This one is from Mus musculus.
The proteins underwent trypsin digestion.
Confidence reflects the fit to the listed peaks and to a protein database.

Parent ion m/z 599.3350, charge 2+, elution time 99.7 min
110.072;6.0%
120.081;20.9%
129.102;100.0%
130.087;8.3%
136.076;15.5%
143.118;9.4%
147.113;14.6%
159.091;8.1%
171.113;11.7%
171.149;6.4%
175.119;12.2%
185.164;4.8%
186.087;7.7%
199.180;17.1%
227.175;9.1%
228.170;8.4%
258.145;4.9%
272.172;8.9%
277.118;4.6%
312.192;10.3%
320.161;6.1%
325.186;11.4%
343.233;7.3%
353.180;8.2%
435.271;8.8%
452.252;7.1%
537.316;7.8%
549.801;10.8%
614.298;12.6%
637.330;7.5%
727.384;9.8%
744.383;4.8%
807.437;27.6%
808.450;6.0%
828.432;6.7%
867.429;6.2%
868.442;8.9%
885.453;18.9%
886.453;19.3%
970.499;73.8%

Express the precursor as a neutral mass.
1196.655 Da. Working: subtract the proton mass 1.00728 from the m/z, then multiply by 2.

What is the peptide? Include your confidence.
  VKYGLSDLFR, probability 0.99

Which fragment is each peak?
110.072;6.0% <?>
120.081;20.9% <imm(F)>
129.102;100.0% <?>
130.087;8.3% <?>
136.076;15.5% <imm(Y)>
143.118;9.4% <?>
147.113;14.6% <?>
159.091;8.1% <?>
171.113;11.7% <?>
171.149;6.4% <?>
175.119;12.2% <y1>
185.164;4.8% <?>
186.087;7.7% <?>
199.180;17.1% <?>
227.175;9.1% <?>
228.170;8.4% <b2>
258.145;4.9% <int. GLS>
272.172;8.9% <?>
277.118;4.6% <?>
312.192;10.3% <?>
320.161;6.1% <?>
325.186;11.4% <?>
343.233;7.3% <?>
353.180;8.2% <?>
435.271;8.8% <y3>
452.252;7.1% <?>
537.316;7.8% <?>
549.801;10.8% <y9 2+>
614.298;12.6% <?>
637.330;7.5% <y5>
727.384;9.8% <?>
744.383;4.8% <?>
807.437;27.6% <y7>
808.450;6.0% <?>
828.432;6.7% <?>
867.429;6.2% <?>
868.442;8.9% <?>
885.453;18.9% <?>
886.453;19.3% <?>
970.499;73.8% <y8>

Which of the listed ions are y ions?
y1, y3, y5, y7, y8 and y9.